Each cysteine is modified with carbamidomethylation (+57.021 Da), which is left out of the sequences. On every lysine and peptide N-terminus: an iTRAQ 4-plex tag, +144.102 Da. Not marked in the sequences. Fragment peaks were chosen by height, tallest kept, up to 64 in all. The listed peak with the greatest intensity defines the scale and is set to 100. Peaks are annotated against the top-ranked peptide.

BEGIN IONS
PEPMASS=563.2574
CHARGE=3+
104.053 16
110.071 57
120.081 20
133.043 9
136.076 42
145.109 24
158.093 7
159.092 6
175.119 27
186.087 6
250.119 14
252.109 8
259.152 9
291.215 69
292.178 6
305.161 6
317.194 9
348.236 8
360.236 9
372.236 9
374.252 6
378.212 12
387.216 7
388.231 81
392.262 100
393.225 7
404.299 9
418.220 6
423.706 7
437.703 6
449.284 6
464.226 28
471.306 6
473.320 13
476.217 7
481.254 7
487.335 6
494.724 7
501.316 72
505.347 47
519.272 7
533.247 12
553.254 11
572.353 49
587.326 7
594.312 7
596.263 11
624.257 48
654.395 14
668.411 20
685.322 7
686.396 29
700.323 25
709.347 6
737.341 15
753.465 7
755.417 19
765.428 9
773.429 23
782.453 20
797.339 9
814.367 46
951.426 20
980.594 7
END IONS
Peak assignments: y1+ +R = 175.119 | y3+ +AF = 393.225 | y4+ +C = 553.254 | y5+ +F = 700.323 | y6+ +N = 814.367 | y7+ +H = 951.426 | y7++ = 476.217 | b1+ +F = 292.178 | b3+ +GN(deam) = 464.226 | b4+ +C = 624.257 | b5+ +I = 737.341 | b6++ +H = 437.703 | b7++ +N = 494.724 | y1-NH3+ = 158.093 | y2-NH3+ = 305.161 | y6-NH3+ = 797.339 | a4+ = 596.263 | a5+ = 709.347 | H immonium = 110.071 | F immonium = 120.081 | C(cam) immonium = 133.043 | whole tag = 145.109
Call: FGN(deam)CIHNFCAFR 0.98
PTMs: deamidation on N3
Elemental formula: C72[13C]3H106N21[15N]O19S2
Calculated mass: 1686.7517 Da
Order not shown by the fragments: G2-N3, A10-F11

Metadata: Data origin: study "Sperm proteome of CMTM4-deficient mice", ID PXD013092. The analysed material came from Mus musculus. Experimental condition: material: sperm; itraq mix: Cmtm4 knockout and wild type. Proteins were subjected to digestion with trypsin. The instrument was Q Exactive.